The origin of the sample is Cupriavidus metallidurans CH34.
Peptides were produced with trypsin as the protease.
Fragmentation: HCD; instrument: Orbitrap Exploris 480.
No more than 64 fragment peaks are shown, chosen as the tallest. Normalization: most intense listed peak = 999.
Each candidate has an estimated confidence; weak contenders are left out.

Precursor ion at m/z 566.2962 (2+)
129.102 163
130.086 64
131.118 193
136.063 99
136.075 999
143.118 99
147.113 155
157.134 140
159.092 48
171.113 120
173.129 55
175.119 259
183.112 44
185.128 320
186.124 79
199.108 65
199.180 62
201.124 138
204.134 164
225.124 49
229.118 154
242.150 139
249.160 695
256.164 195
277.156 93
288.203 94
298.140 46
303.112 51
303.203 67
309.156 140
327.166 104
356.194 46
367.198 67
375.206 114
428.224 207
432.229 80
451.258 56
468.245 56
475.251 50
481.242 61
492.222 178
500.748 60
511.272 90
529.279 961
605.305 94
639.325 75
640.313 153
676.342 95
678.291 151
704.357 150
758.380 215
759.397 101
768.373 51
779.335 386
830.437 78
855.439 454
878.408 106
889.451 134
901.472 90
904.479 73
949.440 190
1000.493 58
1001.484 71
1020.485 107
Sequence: YLPTQPGPMK
Confidence: high, 99%
Modified residues: none; Monoisotopic mass: 1130.5794 Da; Error: -1.4 ppm; Matched intensity: 50%; Backbone bonds with an ion: 7 of 9; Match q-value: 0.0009; Protein match: tRNA-specific 2-thiouridylase MnmA (mnmA, Q1LJ45); Position in protein: 211-220; Organism: Cupriavidus metallidurans; Observed mass: 1130.578 Da
Peak assignments: 147.113 y1; 375.206 y3; 432.229 y4; 529.279 y5; 758.380 y7; 855.439 y8; 428.224 y8^2; 277.156 b2; 475.251 b4; 129.102 y1-H2O; 130.086 y1-NH3; 640.313 y6-NH3; 356.194 b3-H2O; 249.160 a2; 171.113 int. PT-CO; 199.108 int. PT; 309.156 int. PTQ-H2O; 327.166 int. PTQ; 481.242 int. PTQPG; 136.075 immonium Y
Likely co-fragmented peptide: LAAVTADMADR [z=2] - 175.119 y1; 185.128 b2; 256.164 b3; 492.222 y4; 678.291 y6; 779.335 y7; 878.408 y8; 949.440 y9